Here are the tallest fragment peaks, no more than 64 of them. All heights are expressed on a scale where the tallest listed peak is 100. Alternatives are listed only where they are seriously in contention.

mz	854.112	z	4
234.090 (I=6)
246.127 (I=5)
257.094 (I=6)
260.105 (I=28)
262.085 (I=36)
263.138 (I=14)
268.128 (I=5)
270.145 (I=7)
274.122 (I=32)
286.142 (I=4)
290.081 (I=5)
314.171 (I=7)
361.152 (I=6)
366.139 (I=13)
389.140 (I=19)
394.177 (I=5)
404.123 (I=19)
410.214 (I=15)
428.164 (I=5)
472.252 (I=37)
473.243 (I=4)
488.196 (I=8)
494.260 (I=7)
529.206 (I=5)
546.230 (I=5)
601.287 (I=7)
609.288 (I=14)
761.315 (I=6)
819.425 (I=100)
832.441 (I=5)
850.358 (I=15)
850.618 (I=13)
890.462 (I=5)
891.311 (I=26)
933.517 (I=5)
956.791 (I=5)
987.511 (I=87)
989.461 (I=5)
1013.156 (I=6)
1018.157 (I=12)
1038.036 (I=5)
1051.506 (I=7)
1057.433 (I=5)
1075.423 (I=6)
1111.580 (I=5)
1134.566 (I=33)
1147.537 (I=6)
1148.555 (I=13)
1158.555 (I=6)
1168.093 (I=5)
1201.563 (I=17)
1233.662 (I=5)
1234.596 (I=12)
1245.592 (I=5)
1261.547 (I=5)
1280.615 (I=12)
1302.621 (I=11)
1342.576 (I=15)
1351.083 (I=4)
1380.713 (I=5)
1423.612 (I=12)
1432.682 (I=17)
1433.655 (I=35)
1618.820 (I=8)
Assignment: VC[Carbamidomethyl]ELDENNTPM[Oxidation]C[Carbamidomethyl]VC[Carbamidomethyl]QDPTSC[Carbamidomethyl]PAPIGEFEK
Match probability: 0.90
Mods: carbamidomethylation on C2, oxidation on M11, carbamidomethylation on C12, carbamidomethylation on C14 and carbamidomethylation on C20 | Calculated monoisotopic mass: 3412.4026 Da | Cleavages seen: 8 of 28 | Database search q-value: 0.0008 | From protein: SPARC (SPARC, P09486) | Protein positions: 82-110 | Organism: Homo sapiens | Residues whose order the peaks leave open: V1-C2, E3-T9, P10-D16, P17-S19, P23-I24, G25-K29
Ion assignments: y5 609.288, y7 +PI 819.425, y7^2 410.214, y8 +A 890.462, y9 +P 987.511, y9^2 494.260, y10 +C[Carbamidomethyl] 1147.537, y13 +PTS 1432.682, b2 +VC[Carbamidomethyl] 260.105, b9 1075.423, y4-NH3^2 268.128, b9-H2O 1057.433, a3 361.152, internal PTS 286.142, internal C[Carbamidomethyl]QD 404.123

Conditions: Origin (species): Homo sapiens. Experimental condition: material: cerebrospinal fluid. For digestion, trypsin was used. What were the spectra measured on? Q Exactive. Where isotope peaks gave a fragment's charge, it was converted to its singly charged m/z.